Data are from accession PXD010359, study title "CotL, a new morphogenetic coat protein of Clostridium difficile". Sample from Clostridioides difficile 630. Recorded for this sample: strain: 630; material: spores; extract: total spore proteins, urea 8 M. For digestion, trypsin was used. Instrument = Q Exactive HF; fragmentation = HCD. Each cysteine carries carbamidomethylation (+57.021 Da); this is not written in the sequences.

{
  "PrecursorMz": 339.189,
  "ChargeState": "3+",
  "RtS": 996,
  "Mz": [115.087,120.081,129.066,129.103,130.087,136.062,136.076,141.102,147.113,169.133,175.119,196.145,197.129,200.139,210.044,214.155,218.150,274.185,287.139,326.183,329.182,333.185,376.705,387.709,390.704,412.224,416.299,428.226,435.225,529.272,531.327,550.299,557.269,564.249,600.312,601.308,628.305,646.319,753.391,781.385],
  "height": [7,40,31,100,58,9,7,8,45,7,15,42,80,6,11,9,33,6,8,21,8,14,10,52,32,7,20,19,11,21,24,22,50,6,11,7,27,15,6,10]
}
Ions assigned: 129.103 is y1-H2O, 130.087 is y1-NH3, 147.113 is y1, 200.139 is y2-H2O, 214.155 is a2, 218.150 is y2, 326.183 is b6-H2O++, 329.182 is y3-H2O, 333.185 is precursor-H2O+++, 387.709 is y7++, 390.704 is b7-H2O++, 428.226 is internal GVRD, 435.225 is b8++, 600.312 is y5-H2O, 781.385 is b7-NH3
Possible peptides:
#1 QIGVRDEAK	fairly confident, 90%
Mods: none | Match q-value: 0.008 | Protein match: YaaT-like protein involved in sporulation or related to DNA replication (CD630_35480, Q181E9) | Species: Clostridioides difficile | Observed mass: 1014.545 Da | Order not fixed by the main ion series: Q1-I2, G3-E7